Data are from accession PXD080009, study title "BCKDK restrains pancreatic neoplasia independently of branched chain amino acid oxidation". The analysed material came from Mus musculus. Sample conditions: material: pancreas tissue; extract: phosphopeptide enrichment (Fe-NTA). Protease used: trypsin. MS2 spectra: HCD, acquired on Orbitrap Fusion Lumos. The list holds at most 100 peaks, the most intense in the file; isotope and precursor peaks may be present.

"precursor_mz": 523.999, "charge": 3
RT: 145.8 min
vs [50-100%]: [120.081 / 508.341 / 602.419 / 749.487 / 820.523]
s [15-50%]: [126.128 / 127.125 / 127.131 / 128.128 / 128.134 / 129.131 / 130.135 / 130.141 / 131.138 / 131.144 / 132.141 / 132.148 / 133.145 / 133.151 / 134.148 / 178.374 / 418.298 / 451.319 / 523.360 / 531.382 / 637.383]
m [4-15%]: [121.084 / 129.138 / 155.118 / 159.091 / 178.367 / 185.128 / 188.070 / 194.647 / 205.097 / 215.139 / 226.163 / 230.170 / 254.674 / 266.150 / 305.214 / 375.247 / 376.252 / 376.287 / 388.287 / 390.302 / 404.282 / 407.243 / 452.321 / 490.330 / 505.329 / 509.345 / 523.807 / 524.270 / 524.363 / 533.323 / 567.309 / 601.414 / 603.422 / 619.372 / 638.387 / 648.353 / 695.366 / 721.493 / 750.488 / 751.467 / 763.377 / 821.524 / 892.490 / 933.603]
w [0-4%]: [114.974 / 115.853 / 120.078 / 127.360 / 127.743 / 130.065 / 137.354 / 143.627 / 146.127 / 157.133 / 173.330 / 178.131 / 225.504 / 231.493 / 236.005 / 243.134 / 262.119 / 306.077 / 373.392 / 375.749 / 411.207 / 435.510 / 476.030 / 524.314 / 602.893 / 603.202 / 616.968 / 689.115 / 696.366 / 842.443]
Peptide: [TMTpro]-IIAFALEGK[TMTpro]
Conf.: 99%
Mods: a TMTpro tag on the N-terminus and a TMTpro tag on K9
Calculated mass: 1568.9787 Da
Intensity explained: 73%
Bond coverage: 8 of 8
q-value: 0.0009
Residues whose order the peaks leave open: none
Identified fragments: 120.081 (F immonium) | 121.084 (F immonium isotope) | 126.128 (reporter) | 127.125 (reporter) | 127.131 (reporter) | 128.128 (reporter) | 128.134 (reporter) | 129.131 (reporter) | 129.138 (reporter) | 130.135 (reporter) | 130.141 (reporter) | 131.138 (reporter) | 131.144 (reporter) | 132.141 (reporter) | 132.148 (reporter) | 133.145 (reporter) | 133.151 (reporter) | 134.148 (reporter) | 157.133 (internal IA-28) | 185.128 (internal IA) | 215.139 (internal LE-28) | 226.163 (y1(2+)) | 243.134 (internal LE) | 254.674 (y2(2+)) | 305.214 (tag ion) | 390.302 (a1) | 418.298 (b1) | 451.319 (y1) | 452.321 (y1 isotope) | 490.330 (y2-18) | 508.341 (y2) | 509.345 (y2 isotope) | 531.382 (b2) | 602.419 (b3) | 603.422 (b3 isotope) | 619.372 (y3-18) | 637.383 (y3) | 638.387 (y3 isotope) | 721.493 (a4) | 749.487 (b4) | 750.488 (b4 isotope) | 820.523 (b5) | 821.524 (b5 isotope) | 933.603 (b6)